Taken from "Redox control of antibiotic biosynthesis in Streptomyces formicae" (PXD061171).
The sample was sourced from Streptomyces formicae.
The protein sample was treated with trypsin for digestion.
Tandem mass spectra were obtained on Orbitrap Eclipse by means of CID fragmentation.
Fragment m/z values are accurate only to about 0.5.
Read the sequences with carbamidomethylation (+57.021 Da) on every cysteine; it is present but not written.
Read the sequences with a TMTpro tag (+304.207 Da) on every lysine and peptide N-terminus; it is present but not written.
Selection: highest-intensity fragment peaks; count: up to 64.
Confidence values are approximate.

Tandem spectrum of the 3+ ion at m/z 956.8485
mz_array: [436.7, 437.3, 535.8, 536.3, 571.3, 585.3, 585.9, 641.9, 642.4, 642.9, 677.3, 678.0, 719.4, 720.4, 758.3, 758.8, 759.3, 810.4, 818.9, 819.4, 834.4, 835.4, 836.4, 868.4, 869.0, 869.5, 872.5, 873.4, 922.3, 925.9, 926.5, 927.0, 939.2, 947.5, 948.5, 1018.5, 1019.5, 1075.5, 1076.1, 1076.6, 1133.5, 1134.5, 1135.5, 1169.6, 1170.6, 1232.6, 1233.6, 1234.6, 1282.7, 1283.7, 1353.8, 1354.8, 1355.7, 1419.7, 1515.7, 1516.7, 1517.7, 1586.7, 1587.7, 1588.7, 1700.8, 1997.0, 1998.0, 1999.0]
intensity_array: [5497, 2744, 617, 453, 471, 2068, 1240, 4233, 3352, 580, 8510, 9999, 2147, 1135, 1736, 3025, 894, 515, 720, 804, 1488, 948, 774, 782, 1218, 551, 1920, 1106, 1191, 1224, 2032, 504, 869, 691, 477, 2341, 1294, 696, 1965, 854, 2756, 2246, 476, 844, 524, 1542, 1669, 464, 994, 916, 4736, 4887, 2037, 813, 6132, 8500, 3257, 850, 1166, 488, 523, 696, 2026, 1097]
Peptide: RPGAADPTVLAPWVDALDWTSLGR
Match confidence: 90%
Calculated mass: 2867.5255 Da
Precursor error: -0.6 ppm
Organism: Streptomyces formicae
Labelled peaks:
436.7	b6^2
535.8	b8^2
585.3	b9^2
641.9	b10^2
677.3	b11^2
719.4	y6
720.4	y6 M+1
758.8	y13^2
819.4	b13^2
834.4	y7
835.4	y7 M+1
869.0	b14^2
872.5	b6
873.4	b6 M+1
926.5	b15^2
947.5	y8
948.5	y8 M+1
1018.5	y9
1019.5	y9 M+1
1076.1	b18^2
1133.5	y10
1134.5	y10 M+1
1169.6	b9
1170.6	b9 M+1
1232.6	y11
1282.7	b10
1283.7	b10 M+1
1353.8	b11
1354.8	b11 M+1
1515.7	y13
1586.7	y14
1997.0	y18